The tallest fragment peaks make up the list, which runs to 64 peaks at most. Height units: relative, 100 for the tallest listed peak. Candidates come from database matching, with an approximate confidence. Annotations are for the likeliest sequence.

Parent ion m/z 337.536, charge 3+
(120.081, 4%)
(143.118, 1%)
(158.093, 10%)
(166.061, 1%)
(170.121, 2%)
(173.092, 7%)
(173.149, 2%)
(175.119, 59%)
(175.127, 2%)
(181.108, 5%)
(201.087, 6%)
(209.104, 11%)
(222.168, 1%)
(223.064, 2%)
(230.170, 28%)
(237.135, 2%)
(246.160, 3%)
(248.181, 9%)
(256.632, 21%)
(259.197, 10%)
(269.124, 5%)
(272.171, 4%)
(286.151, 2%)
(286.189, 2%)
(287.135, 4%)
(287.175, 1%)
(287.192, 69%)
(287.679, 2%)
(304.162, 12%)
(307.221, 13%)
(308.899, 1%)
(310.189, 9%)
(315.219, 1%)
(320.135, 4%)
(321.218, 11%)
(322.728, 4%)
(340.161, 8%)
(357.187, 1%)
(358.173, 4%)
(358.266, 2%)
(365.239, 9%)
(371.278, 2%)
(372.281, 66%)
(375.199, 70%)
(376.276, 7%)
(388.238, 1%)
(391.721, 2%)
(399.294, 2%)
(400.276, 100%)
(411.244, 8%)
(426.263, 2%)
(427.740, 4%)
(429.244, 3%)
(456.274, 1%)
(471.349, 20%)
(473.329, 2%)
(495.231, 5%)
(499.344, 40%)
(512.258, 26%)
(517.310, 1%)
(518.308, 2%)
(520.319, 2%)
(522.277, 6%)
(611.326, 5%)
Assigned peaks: 175.119 -> y1 +R, 304.162 -> y2 +E, 375.199 -> y3 +A, 512.258 -> y4 +H, 256.632 -> y4++, 611.326 -> y5 +V, 287.192 -> b1 +[+229.1629]-G, 400.276 -> b2 +L, 499.344 -> b3 +V, 158.093 -> y1-NH3, 286.151 -> y2-H2O, 287.135 -> y2-NH3, 357.187 -> y3-H2O, 358.173 -> y3-NH3, 495.231 -> y4-NH3, 259.197 -> a1, 372.281 -> a2, 471.349 -> a3, 173.092 -> int AE-CO, 181.108 -> int HA-CO, 201.087 -> int AE, 209.104 -> int HA, 237.135 -> int VH, 230.170 -> tag ion
Sequences that fit:
- [+229.1629]-GLVHAER [0.99]
Modifications: a TMT 6/10/11-plex tag on the N-terminus
Intensity explained: 80%
Cleavages seen: 6 of 6
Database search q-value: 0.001
Source protein: Tyrosine-protein phosphatase non-receptor type 21 (PTPN21, Q16825)
Neutral mass: 1009.586 Da

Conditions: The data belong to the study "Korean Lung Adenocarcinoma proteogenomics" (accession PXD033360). The sample was sourced from Homo sapiens. Conditions of this sample: material: lung tissue; clinical group: never-smoker lung adenocarcinoma without EGFR or ALK alteration; extract: tryptic peptides, high-pH reversed-phase fraction, global proteome; fraction: 15. Proteins were cut into peptides with trypsin. Peptides were fragmented with HCD and the spectra were recorded on Q Exactive.